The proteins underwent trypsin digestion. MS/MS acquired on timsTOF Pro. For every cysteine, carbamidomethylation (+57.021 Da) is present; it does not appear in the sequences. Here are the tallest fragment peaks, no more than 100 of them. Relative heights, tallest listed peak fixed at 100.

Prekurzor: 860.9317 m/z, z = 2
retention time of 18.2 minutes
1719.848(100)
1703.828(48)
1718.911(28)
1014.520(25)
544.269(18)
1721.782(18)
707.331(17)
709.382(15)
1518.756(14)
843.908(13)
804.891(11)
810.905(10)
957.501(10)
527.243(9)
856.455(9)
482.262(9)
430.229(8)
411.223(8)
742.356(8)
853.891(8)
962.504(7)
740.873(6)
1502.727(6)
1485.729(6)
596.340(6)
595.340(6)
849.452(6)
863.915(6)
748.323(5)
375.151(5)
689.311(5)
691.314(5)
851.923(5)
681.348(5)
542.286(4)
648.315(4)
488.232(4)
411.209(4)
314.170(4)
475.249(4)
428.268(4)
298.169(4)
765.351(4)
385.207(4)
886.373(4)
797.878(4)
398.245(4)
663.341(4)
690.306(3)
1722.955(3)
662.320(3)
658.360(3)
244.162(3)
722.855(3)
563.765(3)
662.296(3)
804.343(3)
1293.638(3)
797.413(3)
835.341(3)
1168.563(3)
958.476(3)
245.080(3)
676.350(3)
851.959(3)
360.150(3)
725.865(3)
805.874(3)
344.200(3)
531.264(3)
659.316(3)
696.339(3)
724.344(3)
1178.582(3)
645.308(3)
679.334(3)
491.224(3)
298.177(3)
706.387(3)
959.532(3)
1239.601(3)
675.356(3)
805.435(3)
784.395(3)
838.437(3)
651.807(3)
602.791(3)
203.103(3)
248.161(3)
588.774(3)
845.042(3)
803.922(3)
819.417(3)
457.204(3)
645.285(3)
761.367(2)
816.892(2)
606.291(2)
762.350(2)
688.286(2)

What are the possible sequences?
1. TTLNNYGTFNLAYTK, very strong

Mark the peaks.
203.10: b2, 248.16: y2, 298.18: b3-18, 411.22: y3, 430.23: b4, 482.26: y4, 527.24: b5-17, 544.27: b5, 595.34: y5, 679.33: a6, 690.31: b6-17, 707.33: b6, 709.38: y6, 838.44: y7-18, 851.92: precursor-18^2, 856.46: y7, 957.50: y8, 1014.52: y9, 1239.60: b11, 1518.76: y13